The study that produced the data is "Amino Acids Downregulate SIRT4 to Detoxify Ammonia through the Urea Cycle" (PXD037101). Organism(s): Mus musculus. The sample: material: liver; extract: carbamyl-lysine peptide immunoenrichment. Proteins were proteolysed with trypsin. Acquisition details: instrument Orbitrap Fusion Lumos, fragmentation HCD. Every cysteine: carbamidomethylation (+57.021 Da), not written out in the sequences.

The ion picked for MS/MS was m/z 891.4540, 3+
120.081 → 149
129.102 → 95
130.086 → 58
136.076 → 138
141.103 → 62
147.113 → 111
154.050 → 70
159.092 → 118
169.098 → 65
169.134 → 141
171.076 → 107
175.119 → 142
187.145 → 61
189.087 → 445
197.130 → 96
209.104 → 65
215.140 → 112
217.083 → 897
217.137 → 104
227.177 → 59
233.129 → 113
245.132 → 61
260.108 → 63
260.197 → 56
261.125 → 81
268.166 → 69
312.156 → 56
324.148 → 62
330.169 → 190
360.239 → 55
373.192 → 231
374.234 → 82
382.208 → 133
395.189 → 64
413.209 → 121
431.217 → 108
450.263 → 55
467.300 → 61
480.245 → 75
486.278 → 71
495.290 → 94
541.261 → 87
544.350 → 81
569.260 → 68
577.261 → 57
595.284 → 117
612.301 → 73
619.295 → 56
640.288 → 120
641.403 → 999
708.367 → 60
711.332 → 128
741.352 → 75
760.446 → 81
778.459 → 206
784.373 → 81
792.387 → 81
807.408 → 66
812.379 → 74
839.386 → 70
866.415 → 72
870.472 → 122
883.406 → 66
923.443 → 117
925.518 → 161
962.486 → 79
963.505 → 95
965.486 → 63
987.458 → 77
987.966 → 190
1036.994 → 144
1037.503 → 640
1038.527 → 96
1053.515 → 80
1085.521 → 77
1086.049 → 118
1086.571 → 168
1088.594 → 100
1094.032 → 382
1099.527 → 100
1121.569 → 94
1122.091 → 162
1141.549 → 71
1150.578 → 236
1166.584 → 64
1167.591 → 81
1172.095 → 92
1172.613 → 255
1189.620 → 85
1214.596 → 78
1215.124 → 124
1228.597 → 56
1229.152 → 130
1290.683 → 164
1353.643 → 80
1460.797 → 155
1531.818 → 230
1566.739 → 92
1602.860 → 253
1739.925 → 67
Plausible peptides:
- SELTAGSTWHAAGLTTYFHPGINLK, confident
Modifications: none; Formula: C122H182N32O36; Precursor error: +0.3 ppm; Backbone bonds with an ion: 19 of 24; Protein's organism: Mus musculus; Measured neutral mass: 2671.340 Da; Order not shown by the fragments: S1-E2, G6-T8, G13-L14, G21-I22
Assigned peaks: 120.081 is F immonium | 129.102 is y1-H2O | 130.086 is y1-NH3 | 136.076 is Y immonium | 147.113 is y1 | 159.092 is W immonium | 187.145 is internal-LT-CO | 189.087 is a2 | 197.130 is internal-LT-H2O | 209.104 is internal-HA | 215.140 is internal-LT | 217.083 is b2 | 260.197 is y2 | 268.166 is internal-PGI | 312.156 is b3-H2O | 324.148 is internal-WH | 330.169 is b3 | 374.234 is y3 | 382.208 is internal-PGIN | 413.209 is b4-H2O | 431.217 is b4 | 495.290 is internal-PGINL | 541.261 is b6-H2O | 544.350 is y5 | 641.403 is y6 | 778.459 is y7 | 870.472 is y16++ | 925.518 is y8 | 963.505 is y17++ | 1086.049 is y20++ | 1088.594 is y9 | 1121.569 is y21++ | 1141.549 is b11 | 1172.095 is y22++ | 1172.613 is y10-NH3 | 1189.620 is y10 | 1290.683 is y11 | 1460.797 is y13 | 1531.818 is y14 | 1566.739 is b16-H2O | 1602.860 is y15 | 1739.925 is y16